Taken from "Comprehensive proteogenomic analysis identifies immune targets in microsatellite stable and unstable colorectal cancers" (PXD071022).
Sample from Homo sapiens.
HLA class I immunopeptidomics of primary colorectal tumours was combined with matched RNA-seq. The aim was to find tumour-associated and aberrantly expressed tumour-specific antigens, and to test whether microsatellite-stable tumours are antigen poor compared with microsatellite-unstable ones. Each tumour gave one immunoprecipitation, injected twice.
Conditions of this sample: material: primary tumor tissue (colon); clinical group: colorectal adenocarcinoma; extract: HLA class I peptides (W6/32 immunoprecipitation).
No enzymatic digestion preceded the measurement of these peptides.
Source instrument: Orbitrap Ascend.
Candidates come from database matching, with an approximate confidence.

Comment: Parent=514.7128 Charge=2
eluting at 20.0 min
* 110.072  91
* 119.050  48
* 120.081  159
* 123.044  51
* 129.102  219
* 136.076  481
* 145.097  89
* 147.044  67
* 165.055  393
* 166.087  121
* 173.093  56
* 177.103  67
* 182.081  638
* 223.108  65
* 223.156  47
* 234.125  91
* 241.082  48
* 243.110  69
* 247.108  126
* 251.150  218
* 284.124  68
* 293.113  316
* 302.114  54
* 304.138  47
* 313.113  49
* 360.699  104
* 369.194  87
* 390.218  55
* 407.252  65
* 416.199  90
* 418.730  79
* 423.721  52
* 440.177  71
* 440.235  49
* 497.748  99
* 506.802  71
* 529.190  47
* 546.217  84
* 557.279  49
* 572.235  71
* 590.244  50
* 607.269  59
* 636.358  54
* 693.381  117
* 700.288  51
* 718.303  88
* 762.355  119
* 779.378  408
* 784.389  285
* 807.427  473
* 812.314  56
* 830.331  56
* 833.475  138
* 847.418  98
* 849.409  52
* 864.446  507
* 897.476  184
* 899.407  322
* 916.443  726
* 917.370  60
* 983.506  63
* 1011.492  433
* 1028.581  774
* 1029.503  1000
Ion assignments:
ion	m/z
y1	182.081
b2	173.093
b6	590.244
b7	718.303
y2-18	293.113
b3-18	284.124
b6-18	572.235
b7-18	700.288
b8-17	830.331
a2	145.097
imm. Y	136.076
Candidate: ATESSNQEY
Probability: 0.95
Molecular formula: C41H61N11O20
Precursor error: +1.6 ppm
Cleavages seen: 4 of 8
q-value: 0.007
Protein match: Hyaluronan mediated motility receptor (HMMR, O75330)
Residues: 500-508
Measured neutral mass: 1027.411 Da
Order not shown by the fragments: A1-T2, E3-N6
Apparently also in the isolation window: LHRQTGNGF (2+), giving y1 166.087, y2 223.108, b2 251.150, b3 407.252, b5 636.358, b6 693.381, y7 779.378, b7 807.427, b8 864.446, y8 916.443